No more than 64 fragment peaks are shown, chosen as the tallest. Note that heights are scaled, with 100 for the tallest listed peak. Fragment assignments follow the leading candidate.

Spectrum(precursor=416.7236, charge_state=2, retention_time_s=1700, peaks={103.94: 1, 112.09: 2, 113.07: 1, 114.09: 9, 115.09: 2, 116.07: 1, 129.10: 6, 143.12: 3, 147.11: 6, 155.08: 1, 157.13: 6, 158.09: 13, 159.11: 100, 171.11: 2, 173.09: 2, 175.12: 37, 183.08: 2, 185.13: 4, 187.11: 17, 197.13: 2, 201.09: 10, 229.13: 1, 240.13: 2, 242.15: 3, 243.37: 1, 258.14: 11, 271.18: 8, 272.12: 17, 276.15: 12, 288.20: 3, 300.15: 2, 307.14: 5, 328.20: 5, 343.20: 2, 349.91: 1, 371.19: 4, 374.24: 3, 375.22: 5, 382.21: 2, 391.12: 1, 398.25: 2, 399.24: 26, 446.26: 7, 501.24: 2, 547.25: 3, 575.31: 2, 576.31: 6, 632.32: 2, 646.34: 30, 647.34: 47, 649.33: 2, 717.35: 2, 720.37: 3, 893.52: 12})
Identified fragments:
147.11: y1 +K
276.15: y2 +E
375.22: y3 +V
446.26: y4 +A
575.31: y5 +E
646.34: y6 +A
187.11: b2 +SV
258.14: b3 +A
129.10: y1-H2O
240.13: b3-H2O
159.11: a2
143.12: internal VA-CO
171.11: internal VA
173.09: internal AE-CO
183.08: internal AE-H2O
201.09: internal AE
272.12: internal AEA
300.15: internal VAE
371.19: internal VAEA
Call: SVAEAVEK (prob. 99%)
PTMs: none
Precursor error: -1.4 ppm
Matched intensity: 52%
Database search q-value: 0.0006

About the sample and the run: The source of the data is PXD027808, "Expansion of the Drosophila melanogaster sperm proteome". The origin of the sample is Drosophila melanogaster. Conditions of this sample: strain: w1118; material: sperm from seminal vesicles; time: 7 days old; medium: cornmeal medium. The digesting enzyme was trypsin. Acquisition instrument: Q Exactive.